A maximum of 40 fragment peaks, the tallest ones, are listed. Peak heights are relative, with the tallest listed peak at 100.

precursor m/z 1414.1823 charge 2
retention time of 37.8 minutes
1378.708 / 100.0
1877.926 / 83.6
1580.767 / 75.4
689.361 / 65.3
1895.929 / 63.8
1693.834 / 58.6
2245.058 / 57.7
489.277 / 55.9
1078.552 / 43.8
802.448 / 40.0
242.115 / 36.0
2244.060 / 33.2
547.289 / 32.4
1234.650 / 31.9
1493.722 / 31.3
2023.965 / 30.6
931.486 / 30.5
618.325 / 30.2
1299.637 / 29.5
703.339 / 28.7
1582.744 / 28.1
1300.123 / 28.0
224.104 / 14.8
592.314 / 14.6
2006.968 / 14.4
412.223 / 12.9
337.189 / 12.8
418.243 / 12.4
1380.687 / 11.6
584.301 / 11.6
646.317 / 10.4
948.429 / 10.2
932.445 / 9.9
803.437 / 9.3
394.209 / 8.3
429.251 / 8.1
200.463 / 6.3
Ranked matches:
- SAAPGSLGYQW(+15.99)LSDGSGVFEIAEASGVR, highly likely, 90%
Modified residues: oxidation on W11; Molecular formula: C124H187N33O43; Theoretical neutral mass: 2826.3461 Da; Precursor error: +1.4 ppm; Matched intensity: 82%; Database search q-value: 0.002; Source protein: Heat shock protein 75 kDa, mitochondrial (TRAP1, Q12931); Protein's organism: Homo sapiens; Measured neutral mass: 2826.350 Da; Residues whose order the peaks leave open: S1-A3, P4-L7, G8-Y9, G15-S16, G17-V18, S25-R28
Labelled peaks:
y4	418.243
y5	489.277
y6	618.325
y7	689.361
y8	802.448
y9	931.486
y10	1078.552
y12	1234.650
y14	1378.708
y15	1493.722
y16	1580.767
y17	1693.834
y18	1895.929
y19	2023.965
y21	2244.060
y25++	1299.637
b7	584.301
b10	932.445
y18-H2O	1877.926
y19-NH3	2006.968
int PGS-H2O	224.104
int PGS	242.115
int PGSLG	412.223
y21 13C	2245.058

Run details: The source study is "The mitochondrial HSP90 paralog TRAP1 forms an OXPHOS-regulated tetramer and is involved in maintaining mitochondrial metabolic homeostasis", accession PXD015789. The sample derives from Homo sapiens. HEK293T cells transfected with TRAP1 constructs; mitochondrial lysate immunoprecipitation; SDS-PAGE (4-12%), in-gel trypsin digestion of two fractions; nanoLC (UltiMate 3000, PicoFrit, 3-36% acetonitrile gradient) on Q Exactive. The sample was digested using trypsin. Instrument: Q Exactive (fragmentation by HCD).